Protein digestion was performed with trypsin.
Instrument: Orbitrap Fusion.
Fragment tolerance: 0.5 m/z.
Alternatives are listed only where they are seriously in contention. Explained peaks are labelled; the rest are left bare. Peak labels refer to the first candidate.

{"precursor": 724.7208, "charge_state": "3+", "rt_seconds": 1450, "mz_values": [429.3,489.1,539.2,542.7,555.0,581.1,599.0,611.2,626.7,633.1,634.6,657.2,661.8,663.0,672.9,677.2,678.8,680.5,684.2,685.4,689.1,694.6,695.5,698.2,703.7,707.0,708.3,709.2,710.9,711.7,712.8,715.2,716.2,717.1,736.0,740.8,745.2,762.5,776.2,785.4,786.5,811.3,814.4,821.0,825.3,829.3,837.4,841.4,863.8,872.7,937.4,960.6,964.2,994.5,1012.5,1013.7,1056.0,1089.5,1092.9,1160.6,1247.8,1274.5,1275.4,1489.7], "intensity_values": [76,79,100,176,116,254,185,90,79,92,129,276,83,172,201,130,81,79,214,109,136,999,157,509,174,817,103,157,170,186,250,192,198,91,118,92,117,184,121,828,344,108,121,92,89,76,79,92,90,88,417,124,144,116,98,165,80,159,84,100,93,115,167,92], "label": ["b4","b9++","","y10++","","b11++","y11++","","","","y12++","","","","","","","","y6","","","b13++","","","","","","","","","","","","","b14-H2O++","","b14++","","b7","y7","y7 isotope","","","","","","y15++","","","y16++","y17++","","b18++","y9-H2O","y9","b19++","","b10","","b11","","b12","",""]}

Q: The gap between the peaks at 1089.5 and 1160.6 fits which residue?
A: The two peaks differ by 71.1; this matches alanine (A), residue mass 71.0.

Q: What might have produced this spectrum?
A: DALEAFEEALANITPVLEVK (prob. 99%)

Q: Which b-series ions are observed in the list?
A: b4, b7, b9, b10, b11, b12, b13, b14, b18 and b19.